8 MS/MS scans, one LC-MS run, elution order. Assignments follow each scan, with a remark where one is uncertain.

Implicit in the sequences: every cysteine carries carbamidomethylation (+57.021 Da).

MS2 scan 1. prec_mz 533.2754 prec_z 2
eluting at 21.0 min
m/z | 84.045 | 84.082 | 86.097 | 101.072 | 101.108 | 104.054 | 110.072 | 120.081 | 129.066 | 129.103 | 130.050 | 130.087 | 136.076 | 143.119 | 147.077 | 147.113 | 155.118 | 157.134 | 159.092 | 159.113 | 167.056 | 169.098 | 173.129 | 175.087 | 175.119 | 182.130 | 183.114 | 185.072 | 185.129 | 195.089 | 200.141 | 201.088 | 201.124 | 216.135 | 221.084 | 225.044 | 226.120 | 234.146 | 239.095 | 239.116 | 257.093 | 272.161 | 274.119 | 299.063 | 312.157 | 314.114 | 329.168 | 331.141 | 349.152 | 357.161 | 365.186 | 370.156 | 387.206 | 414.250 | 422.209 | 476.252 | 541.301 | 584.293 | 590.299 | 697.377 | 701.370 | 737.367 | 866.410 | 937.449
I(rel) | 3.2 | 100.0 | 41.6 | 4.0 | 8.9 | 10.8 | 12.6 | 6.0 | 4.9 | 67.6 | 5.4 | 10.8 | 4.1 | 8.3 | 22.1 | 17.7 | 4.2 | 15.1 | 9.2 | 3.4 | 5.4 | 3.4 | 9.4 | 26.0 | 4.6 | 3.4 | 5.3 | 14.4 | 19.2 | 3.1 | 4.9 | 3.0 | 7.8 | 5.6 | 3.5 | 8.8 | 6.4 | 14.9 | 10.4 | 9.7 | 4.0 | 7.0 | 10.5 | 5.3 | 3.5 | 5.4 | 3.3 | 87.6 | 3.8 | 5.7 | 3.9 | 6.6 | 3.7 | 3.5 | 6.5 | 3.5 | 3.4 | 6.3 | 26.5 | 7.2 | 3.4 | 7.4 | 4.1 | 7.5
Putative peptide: KAEFPAGMSK - very high
Neutral mass: 1064.536 Da
Peak annotations: E-H2O immonium (84.05), K-NH3 immonium (84.08), a1 (101.11), M immonium (104.05), F immonium (120.08), y1-H2O (129.10), y1-NH3 (130.09), y1 (147.11), b2-H2O (182.13), b2-NH3 (183.11), b2 (200.14), y2-H2O (216.14), internal PAG (226.12), y2 (234.15), b3-NH3 (312.16), internal PAGM (357.16), y3 (365.19), y4 (422.21), b4 (476.25), y6 (590.30), b7 (701.37), y7 (737.37), y8 (866.41), y9 (937.45)

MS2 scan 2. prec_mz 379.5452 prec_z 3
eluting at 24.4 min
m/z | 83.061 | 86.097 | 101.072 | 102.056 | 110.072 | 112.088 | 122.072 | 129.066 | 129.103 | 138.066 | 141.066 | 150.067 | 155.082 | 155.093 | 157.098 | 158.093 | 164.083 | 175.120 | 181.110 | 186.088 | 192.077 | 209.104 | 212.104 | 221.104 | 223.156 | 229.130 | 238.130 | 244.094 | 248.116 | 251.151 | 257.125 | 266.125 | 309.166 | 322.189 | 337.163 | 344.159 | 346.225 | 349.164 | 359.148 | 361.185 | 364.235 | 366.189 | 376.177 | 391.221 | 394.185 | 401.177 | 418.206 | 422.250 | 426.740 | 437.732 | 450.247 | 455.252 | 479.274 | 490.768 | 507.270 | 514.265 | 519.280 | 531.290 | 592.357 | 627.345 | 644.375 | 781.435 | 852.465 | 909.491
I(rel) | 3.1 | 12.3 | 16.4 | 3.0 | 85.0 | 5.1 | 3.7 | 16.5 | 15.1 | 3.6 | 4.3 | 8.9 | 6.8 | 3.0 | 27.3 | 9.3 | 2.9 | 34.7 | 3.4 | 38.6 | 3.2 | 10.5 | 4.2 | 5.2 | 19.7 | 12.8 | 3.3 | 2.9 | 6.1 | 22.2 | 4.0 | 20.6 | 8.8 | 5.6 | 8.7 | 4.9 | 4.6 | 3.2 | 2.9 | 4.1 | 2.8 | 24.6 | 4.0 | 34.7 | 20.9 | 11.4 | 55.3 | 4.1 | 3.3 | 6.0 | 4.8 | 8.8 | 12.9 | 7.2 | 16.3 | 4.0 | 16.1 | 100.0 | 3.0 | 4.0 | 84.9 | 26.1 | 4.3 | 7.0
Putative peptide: VGAGAHLLGGER - very high
From protein: Hydrazine synthase subunit alpha (kuste2861, Q1Q0T2) | Neutral mass: 1135.614 Da
Peak annotations: L/I immonium (86.10), internal GA-CO (101.07), E immonium (102.06), H immonium (110.07), R-NH3 immonium (112.09), internal GA (129.07), a2 (129.10), b2 (157.10), y1-NH3 (158.09), y1 (175.12), internal AH-CO (181.11), internal GAG (186.09), internal AH (209.10), internal HL-CO (223.16), internal GGE (244.09), internal HL (251.15), internal GAGA (257.13), internal GAH (266.13), internal AHL (322.19), internal AGAH (337.16), y3-NH3 (344.16), y3 (361.19), internal HLL (364.24), y7++ (391.22), y4-NH3 (401.18), y4 (418.21), y8++ (426.74), y9++ (455.25), y10++ (490.77), y5-NH3 (514.27), y11++ (519.28), y5 (531.29), y6-NH3 (627.35), y6 (644.38), y7 (781.44), y8 (852.47), y9 (909.49)

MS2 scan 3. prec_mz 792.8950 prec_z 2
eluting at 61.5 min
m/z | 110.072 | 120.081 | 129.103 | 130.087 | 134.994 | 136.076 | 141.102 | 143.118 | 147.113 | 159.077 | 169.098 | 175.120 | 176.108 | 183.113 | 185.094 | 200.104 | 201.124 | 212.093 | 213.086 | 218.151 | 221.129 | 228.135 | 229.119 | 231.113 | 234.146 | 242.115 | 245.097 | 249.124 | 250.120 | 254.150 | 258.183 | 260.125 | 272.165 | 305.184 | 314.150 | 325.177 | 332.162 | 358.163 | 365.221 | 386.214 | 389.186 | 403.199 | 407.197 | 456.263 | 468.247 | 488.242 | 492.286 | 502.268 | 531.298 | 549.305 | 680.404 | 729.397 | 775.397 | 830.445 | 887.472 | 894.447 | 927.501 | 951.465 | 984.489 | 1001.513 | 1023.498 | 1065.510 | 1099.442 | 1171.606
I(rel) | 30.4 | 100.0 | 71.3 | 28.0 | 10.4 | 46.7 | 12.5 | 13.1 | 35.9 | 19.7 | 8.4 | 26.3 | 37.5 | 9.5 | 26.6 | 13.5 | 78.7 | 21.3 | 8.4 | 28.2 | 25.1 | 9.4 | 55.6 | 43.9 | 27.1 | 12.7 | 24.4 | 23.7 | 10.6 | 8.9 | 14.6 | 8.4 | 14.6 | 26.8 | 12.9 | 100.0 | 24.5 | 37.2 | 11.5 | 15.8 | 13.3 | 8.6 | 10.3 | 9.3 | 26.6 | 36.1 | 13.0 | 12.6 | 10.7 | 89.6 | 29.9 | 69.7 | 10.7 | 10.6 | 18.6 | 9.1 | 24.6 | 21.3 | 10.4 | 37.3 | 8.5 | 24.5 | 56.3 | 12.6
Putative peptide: FTTGLNGTPM[+15.9949]PSFAK - very high
Neutral mass: 1583.775 Da
Peak annotations: F immonium (120.08), y1-H2O (129.10), y1-NH3 (130.09), y1 (147.11), y2-NH3 (201.12), y2 (218.15), a2 (221.13), b2-H2O (231.11), internal TTG-H2O (242.12), b2 (249.12), internal TGL-H2O (254.15), internal TTG (260.13), internal TGL (272.17), b3-H2O (332.16), y3 (365.22), b4-H2O (389.19), internal PSFA (403.20), b4 (407.20), b5-H2O (502.27), y5-H2O (531.30), y5 (549.31), y7-CH4SO (729.40), y7-H2O (775.40), y8-CH4SO (830.45), y9-CH4SO (887.47), y8 (894.45), y9 (951.47), y10-CH4SO (1001.51), y10 (1065.51)

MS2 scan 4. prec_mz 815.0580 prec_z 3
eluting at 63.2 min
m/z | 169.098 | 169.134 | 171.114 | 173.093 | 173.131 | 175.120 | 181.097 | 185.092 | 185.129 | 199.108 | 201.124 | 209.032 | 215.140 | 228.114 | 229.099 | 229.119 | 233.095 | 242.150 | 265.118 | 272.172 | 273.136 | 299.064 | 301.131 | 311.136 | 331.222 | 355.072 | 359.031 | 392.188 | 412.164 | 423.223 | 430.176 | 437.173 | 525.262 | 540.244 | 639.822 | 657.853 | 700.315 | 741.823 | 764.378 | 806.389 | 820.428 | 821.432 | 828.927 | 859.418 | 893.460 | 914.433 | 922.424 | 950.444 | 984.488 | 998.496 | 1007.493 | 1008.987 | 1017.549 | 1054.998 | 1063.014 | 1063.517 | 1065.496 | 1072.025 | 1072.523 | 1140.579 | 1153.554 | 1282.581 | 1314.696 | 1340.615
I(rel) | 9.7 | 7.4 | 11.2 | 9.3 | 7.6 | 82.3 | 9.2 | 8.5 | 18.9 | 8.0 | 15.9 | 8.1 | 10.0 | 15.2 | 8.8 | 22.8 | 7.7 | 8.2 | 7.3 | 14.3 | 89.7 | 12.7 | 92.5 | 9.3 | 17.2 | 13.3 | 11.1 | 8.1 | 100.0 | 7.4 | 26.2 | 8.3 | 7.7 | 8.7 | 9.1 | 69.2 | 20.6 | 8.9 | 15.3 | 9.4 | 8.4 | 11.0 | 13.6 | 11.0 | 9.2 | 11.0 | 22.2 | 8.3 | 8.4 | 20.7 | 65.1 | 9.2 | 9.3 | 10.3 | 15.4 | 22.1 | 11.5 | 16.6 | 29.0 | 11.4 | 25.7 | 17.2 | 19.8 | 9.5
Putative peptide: HYEPMENLDHSIFIEQERR - high
From protein: Putative hydroxylamine oxidoreductase hao (hao_2, A0A2C9CG41) | Neutral mass: 2442.152 Da
Peak annotations: internal SI-CO (173.13), y1 (175.12), internal SI (201.12), internal LD (229.12), a2 (273.14), b2 (301.13), y2 (331.22), b3-H2O (412.16), b3 (430.18), y10++ (657.85), y13-NH3++ (820.43), y13++ (828.93), y14++ (893.46), y16-H2O++ (998.50), y16++ (1007.49), y17-H2O++ (1063.01), y17-NH3++ (1063.52), y17++ (1072.03), y17++ M+1 (1072.52), y18++ (1153.55), y10 (1314.70)

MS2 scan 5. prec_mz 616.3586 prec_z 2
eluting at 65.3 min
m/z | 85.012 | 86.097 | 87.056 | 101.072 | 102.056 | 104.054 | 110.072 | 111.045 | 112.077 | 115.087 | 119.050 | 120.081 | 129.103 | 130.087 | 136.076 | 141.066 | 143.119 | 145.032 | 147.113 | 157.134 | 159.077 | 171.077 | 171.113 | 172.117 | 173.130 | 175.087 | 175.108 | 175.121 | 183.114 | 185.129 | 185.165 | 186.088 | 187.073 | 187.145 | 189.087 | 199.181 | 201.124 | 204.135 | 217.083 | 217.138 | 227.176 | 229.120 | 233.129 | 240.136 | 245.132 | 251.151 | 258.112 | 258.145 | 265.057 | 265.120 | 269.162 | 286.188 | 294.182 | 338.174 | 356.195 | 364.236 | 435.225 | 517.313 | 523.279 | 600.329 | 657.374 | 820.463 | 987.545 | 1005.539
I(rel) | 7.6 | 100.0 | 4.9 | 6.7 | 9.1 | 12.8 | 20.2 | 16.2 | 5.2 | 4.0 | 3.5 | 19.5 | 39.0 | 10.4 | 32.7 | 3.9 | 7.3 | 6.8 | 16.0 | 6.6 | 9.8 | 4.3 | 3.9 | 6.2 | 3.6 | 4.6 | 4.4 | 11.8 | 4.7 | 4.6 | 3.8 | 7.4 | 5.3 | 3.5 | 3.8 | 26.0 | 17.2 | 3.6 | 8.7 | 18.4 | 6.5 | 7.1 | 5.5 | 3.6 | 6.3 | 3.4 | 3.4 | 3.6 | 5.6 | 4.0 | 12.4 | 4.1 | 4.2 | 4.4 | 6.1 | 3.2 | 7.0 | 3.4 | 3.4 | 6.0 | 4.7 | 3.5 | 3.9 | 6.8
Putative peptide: IIGQVENAFIK - high
From protein: site-specific DNA-methyltransferase (adenine-specific) (KsCSTR_25350, A0A2C9CLA9) | Neutral mass: 1230.703 Da
Peak annotations: L/I immonium (86.10), N immonium (87.06), Q immonium (101.07), E immonium (102.06), F immonium (120.08), y1-H2O (129.10), y1-NH3 (130.09), y1 (147.11), a2 (199.18), b2 (227.18), y7 (820.46), y9-H2O (987.55), y9 (1005.54)

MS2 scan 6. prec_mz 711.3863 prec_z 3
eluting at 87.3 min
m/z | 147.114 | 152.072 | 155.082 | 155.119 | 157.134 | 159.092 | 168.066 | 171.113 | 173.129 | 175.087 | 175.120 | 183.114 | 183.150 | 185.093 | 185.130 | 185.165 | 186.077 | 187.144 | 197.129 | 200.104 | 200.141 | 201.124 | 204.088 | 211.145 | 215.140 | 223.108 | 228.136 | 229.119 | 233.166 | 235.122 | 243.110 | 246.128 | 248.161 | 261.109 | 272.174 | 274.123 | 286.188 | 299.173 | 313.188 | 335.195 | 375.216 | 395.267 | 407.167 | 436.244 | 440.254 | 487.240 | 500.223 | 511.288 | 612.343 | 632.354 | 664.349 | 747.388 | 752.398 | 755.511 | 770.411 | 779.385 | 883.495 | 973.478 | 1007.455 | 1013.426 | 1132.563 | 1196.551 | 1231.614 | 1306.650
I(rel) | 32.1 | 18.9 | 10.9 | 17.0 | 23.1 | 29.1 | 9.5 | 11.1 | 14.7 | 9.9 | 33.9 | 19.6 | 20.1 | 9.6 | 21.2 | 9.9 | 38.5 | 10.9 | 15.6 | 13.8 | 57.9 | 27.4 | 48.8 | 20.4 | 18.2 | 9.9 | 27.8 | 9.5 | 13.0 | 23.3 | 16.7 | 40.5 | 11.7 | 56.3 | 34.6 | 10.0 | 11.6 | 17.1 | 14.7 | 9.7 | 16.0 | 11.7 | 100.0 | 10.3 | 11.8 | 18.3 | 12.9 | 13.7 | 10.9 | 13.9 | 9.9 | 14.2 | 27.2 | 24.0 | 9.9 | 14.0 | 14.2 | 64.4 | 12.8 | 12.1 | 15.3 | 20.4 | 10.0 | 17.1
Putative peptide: LAGGIAQILVGAATESEM[+15.9949]KEK - low
Neutral mass: 2131.137 Da
Peak annotations: y1 (147.11), a2 (157.13), b2 (185.13), b4 (299.17), y14-H2O++ (752.40), y11 (1196.55), y12-CH4SO (1231.61)

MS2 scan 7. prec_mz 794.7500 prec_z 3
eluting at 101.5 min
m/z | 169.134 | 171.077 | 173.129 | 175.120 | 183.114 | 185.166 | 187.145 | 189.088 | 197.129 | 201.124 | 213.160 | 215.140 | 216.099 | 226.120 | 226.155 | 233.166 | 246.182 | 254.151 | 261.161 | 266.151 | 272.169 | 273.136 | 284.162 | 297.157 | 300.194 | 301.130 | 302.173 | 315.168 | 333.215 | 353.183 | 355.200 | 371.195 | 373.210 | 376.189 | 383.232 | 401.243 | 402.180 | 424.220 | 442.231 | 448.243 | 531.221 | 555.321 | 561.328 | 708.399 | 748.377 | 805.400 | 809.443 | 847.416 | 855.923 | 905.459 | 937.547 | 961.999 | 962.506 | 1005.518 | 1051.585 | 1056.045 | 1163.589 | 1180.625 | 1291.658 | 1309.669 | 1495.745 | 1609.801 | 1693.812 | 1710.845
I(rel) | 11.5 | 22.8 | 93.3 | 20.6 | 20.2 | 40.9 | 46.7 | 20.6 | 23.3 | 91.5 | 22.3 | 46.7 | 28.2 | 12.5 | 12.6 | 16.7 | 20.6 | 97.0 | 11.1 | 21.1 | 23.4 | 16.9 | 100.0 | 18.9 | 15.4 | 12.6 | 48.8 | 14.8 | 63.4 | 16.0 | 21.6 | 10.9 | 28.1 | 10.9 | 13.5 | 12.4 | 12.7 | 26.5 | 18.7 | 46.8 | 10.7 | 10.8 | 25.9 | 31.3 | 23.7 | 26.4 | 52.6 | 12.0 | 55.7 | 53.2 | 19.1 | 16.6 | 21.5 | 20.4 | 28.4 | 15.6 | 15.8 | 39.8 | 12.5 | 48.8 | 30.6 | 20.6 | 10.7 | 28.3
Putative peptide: ASLTSIVTNWEENKTFLDSVK - very high
Neutral mass: 2381.228 Da
Peak annotations: internal TS-H2O (171.08), internal SL-CO (173.13), internal SL-H2O (183.11), internal IV-CO (185.17), internal LT-CO (187.15), internal TS (189.09), internal LT-H2O (197.13), internal SL (201.12), internal IV (213.16), internal LT (215.14), internal TN (216.10), internal FL-CO (233.17), y2 (246.18), b3-H2O (254.15), internal FL (261.16), internal NW-CO (273.14), internal SLT-H2O (284.16), internal VTN-H2O (297.16), internal SIV (300.19), internal NW (301.13), internal SLT (302.17), internal VTN (315.17), y3 (333.22), b4-H2O (355.20), b4 (373.21), internal FLD (376.19), internal TSIV (401.24), internal TNW (402.18), b5-H2O (442.23), y4 (448.24), internal TNWE (531.22), b6-H2O (555.32), y5 (561.33), y6 (708.40), y12++ (748.38), y13++ (805.40), y7 (809.44), y14-NH3++ (847.42), y14++ (855.92), y15++ (905.46), y8 (937.55), y16++ (962.00), y16++ M+1 (962.51), y17++ (1005.52), y9 (1051.59), y18++ (1056.05), y10-NH3 (1163.59), y10 (1180.63), y11-H2O (1291.66), y11 (1309.67), y12 (1495.75), y13 (1609.80), y14-NH3 (1693.81), y14 (1710.85)

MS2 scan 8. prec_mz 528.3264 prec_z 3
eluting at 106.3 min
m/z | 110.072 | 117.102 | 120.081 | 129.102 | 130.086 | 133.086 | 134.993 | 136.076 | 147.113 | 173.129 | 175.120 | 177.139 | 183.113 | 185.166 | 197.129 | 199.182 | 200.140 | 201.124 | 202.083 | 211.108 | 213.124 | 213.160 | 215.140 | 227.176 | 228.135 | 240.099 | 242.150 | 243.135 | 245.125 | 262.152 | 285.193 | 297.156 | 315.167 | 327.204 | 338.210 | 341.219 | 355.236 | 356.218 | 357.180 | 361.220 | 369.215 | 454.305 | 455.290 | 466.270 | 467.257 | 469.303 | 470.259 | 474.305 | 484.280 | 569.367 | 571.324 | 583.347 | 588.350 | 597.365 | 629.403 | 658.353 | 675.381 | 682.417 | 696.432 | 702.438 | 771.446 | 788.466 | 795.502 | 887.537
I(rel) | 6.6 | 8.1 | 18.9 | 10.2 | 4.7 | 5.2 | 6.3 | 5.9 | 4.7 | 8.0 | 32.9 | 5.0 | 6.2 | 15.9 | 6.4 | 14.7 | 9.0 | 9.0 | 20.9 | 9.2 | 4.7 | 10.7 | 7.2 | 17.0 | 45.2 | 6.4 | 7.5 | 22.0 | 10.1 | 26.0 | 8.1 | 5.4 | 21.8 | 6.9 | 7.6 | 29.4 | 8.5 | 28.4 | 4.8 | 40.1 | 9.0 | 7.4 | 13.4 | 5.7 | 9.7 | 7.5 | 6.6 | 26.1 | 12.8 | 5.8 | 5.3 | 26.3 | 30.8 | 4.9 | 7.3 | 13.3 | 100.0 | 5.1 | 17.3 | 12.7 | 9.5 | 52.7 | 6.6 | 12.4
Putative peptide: VQLLEIVISNLVSR - very high
From protein: Uncharacterized protein (KsCSTR_11410, Q1PYG6) | Neutral mass: 1581.957 Da
Peak annotations: internal IS-CO (173.13), y1 (175.12), internal IS-H2O (183.11), internal IV-CO (185.17), internal LL-CO (199.18), a2 (200.14), internal IS (201.12), internal SN (202.08), b2-NH3 (211.11), internal IV (213.16), internal LE-CO (215.14), internal LL (227.18), b2 (228.14), internal QL (242.15), internal LE (243.14), y2-NH3 (245.13), y2 (262.15), internal ISN-H2O (297.16), internal ISN (315.17), internal NLV (327.20), internal LLE-H2O (338.21), b3 (341.22), internal QLL (355.24), internal LLE (356.22), y3 (361.22), b4 (454.31), internal LEIV (455.29), internal LLEI (469.30), y4 (474.31), internal QLLE (484.28), y5-NH3 (571.32), b5 (583.35), y5 (588.35), y6-NH3 (658.35), y6 (675.38), b6 (696.43), y7-NH3 (771.45), y7 (788.47), b7 (795.50), y8 (887.54)

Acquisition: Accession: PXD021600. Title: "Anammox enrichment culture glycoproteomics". Species listed for the study: Candidatus Kuenenia stuttgartensis and Candidatus Brocadia sapporoensis. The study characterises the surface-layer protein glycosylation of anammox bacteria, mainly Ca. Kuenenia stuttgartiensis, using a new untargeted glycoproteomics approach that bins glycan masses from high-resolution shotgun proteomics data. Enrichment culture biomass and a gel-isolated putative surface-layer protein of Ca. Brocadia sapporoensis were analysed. Recorded for this sample: material: enrichment culture biomass. Peptides were produced with trypsin as the protease. Mass spectrometer Q Exactive, fragmentation HCD.